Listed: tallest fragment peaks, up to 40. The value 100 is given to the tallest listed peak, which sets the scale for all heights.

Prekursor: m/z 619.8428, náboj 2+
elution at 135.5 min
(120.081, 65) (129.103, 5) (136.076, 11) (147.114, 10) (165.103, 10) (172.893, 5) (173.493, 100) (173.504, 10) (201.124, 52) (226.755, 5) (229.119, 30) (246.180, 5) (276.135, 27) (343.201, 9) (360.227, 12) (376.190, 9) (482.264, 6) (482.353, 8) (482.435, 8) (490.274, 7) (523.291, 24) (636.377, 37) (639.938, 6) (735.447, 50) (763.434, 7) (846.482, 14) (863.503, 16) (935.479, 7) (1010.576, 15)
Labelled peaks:
* 147.114 = y1+ +K
* 246.180 = y2+ +V
* 360.227 = y3+ +N
* 523.291 = y4+ +Y
* 636.377 = y5+ +I
* 735.447 = y6+ +V
* 863.503 = y7+ +Q
* 1010.576 = y8+ +F
* 229.119 = b2+ +DL
* 376.190 = b3+ +F
* 129.103 = y1-H2O+
* 343.201 = y3-NH3+
* 846.482 = y7-NH3+
* 201.124 = a2+
* 276.135 = int. FQ
* 120.081 = imm F
* 136.076 = imm Y
Call: DLFQVIYNVK, 0.99
PTMs: none | Elemental formula: C59H91N13O16 | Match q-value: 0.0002 | Residues whose order the peaks leave open: D1-L2

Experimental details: Taxonomy: Homo sapiens. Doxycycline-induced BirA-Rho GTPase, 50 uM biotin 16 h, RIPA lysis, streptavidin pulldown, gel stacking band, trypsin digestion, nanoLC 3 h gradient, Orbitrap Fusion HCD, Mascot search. Enzymatic digestion was performed using trypsin. Instrument | Orbitrap Fusion.